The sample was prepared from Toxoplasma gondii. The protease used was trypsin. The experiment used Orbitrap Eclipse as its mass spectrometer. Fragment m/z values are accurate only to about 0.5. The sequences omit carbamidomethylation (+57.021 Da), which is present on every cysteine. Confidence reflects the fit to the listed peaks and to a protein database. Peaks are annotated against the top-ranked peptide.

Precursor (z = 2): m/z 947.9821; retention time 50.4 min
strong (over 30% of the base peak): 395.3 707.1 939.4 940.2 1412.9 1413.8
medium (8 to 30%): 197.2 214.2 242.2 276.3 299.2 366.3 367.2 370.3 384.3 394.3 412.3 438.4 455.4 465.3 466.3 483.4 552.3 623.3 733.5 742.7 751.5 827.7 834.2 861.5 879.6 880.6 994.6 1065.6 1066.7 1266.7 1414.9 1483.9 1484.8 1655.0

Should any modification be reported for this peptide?
No.

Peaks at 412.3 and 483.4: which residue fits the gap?
The observed gap, 71.1, agrees with the residue mass of alanine (A), 71.0.

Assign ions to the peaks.
y(2): 276.3
y(4): 552.3
y(5): 623.3
y(6): 751.5
y(7): 879.6
y(8): 994.6
y(9): 1065.6
y(12): 1412.9
y(12)++: 707.1
y(13): 1483.9
y(13)++: 742.7
y(15)++: 827.7
b(2): 242.2
b(3): 299.2
b(4): 412.3
b(5): 483.4
y(7)-H2O: 861.5
b(4)-H2O: 394.3
b(4)-NH3: 395.3
b(5)-H2O: 465.3
b(5)-NH3: 466.3
a(2): 214.2
a(4): 384.3
a(5): 455.4
y(6)-H2O or y(13)-H2O++: 733.5
p-H2O++: 939.4
y(7) isotope: 880.6
y(12) isotope: 1413.8
y(13) isotope: 1484.8

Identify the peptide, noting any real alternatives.
#1 QLGLAPSYADKQAFEEK (prob. 99%)

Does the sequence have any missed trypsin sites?
Uncut after K11; total 1.